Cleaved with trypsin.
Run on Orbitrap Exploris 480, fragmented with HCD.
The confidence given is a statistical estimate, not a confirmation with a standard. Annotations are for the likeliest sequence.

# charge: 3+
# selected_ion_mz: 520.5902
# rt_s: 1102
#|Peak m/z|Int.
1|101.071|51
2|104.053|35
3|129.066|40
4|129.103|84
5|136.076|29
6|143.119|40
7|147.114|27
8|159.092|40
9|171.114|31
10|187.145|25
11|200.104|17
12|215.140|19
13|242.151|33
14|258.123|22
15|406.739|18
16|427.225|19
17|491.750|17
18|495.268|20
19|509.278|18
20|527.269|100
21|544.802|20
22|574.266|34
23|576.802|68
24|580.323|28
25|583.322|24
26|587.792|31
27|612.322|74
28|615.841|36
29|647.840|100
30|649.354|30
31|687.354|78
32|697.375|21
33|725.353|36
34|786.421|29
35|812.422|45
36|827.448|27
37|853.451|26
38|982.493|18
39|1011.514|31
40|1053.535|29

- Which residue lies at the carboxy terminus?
  The residue is lysine (K).

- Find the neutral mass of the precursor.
  With 1.00728 as the proton mass, (m/z − 1.00728) × 3 = 1558.749 Da.

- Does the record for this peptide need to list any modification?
  No reportable modification.

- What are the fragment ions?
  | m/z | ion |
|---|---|
| 147.114 | y1 +K |
| 649.354 | y6 |
| 812.422 | y7 +Y |
| 1011.514 | y9 +AQ |
| 587.792 | y10 2+ +Y |
| 129.066 | b2 +GA |
| 200.104 | b3 +A |
| 129.103 | y1-H2O |
| 101.071 | a2 |
| 136.076 | immonium Y |
| 159.092 | immonium W |

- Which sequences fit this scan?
  GAAWYAQYGTEKSK
Est. probability: 0.99
Further peaks fit a co-eluting peptide: MNKAELVAAVAEKTDM(ox)SKK (4+, m/z 520.78): y4 509.278, b5 574.266, b6 687.354, y6 725.353, b7 786.421, y7 853.451, y8 982.493, y9 1053.535